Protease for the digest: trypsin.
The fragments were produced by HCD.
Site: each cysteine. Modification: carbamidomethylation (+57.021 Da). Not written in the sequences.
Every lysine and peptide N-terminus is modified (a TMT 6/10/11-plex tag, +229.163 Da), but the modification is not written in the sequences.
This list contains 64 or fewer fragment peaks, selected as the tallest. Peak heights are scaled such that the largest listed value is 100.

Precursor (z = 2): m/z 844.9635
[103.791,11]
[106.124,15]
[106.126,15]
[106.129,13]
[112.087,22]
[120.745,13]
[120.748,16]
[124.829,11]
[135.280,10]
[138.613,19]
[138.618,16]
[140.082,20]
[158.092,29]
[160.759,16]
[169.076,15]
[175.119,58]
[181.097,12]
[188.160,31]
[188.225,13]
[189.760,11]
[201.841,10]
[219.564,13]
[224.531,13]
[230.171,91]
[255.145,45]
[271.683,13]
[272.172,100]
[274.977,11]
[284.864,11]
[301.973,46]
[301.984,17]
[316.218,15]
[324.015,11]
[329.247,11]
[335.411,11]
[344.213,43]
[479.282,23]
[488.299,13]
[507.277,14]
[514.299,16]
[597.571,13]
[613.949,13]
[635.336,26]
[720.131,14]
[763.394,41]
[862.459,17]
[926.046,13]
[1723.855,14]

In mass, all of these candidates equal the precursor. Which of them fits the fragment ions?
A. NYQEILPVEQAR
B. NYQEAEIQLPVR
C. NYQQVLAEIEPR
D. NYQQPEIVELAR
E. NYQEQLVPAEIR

(C)
The number of matched b and y ions is 4 for A, 4 for B, 8 for C, 5 for D and 4 for E.

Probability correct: 99%
Matched peaks: 272.17 y(2); 230.17 tag ion; 175.12 y(1); 255.15 y(2)-NH3; 344.21 b(1); 763.39 b(4); 158.09 y(1)-NH3; 635.34 b(3); 479.28 a(2); 112.09 immonium R-NH3; 862.46 b(5); 514.30 y(4); 316.22 a(1); 507.28 b(2)